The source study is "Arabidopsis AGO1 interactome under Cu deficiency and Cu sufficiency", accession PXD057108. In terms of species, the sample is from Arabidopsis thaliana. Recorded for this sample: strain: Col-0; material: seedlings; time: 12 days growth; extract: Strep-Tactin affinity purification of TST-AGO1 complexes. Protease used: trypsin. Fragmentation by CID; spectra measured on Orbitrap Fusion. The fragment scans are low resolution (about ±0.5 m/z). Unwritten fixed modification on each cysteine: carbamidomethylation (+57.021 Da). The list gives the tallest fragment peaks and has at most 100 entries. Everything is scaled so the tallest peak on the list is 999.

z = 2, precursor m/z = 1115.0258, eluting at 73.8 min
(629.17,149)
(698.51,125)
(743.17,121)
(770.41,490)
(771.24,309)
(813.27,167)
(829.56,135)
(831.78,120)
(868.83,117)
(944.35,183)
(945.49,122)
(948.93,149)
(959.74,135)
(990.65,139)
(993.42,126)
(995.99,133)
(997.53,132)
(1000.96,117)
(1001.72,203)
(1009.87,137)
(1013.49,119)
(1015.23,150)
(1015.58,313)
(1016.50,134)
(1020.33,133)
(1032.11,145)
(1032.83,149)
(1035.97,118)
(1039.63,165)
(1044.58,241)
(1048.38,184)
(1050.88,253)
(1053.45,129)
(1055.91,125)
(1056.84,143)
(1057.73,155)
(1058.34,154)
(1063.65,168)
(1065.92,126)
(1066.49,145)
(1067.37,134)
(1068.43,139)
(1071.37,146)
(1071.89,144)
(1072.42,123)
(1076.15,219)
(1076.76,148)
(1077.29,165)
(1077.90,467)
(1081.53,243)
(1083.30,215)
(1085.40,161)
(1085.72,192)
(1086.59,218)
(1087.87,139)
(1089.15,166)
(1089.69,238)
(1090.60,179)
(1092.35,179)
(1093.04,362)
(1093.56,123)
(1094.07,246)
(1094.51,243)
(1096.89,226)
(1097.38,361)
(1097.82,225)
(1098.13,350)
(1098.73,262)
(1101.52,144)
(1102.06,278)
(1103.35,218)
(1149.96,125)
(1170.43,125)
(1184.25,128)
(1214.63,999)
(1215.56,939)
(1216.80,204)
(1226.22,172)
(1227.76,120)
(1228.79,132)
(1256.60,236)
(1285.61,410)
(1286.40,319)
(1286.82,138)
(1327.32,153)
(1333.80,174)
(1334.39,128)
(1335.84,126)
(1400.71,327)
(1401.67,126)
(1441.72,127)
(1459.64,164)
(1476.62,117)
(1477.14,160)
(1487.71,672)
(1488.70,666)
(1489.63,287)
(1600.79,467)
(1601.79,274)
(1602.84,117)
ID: WVDEVISDAPYAITEDFMK (confidence 90%)
Formula: C102H149N21O33S
Bonds covered: 6 of 18
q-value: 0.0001
Protein: Ethanolamine-phosphate cytidylyltransferase (PECT1, Q9ZVI9)
Organism: Arabidopsis thaliana
Measured neutral mass: 2228.037 Da
Peaks accounted for:
| m/z | ion |
|---|---|
| 770.41 | y6 |
| 1214.63 | y10 |
| 1285.61 | y11 |
| 1400.71 | y12 |
| 1487.71 | y13 |
| 1600.79 | y14 |
| 829.56 | b7 |
| 944.35 | b8 |
| 1015.58 | b9 |
| 997.53 | b9-H2O |
| 1094.51 | b10-H2O |
| 1441.72 | b13-H2O |
| 771.24 | y6 M+1 |
| 945.49 | b8 M+1 |
| 1016.50 | b9 M+1 |
| 1215.56 | y10 M+1 |
| 1401.67 | y12 M+1 |
| 1488.70 | y13 M+1 |
| 1601.79 | y14 M+1 |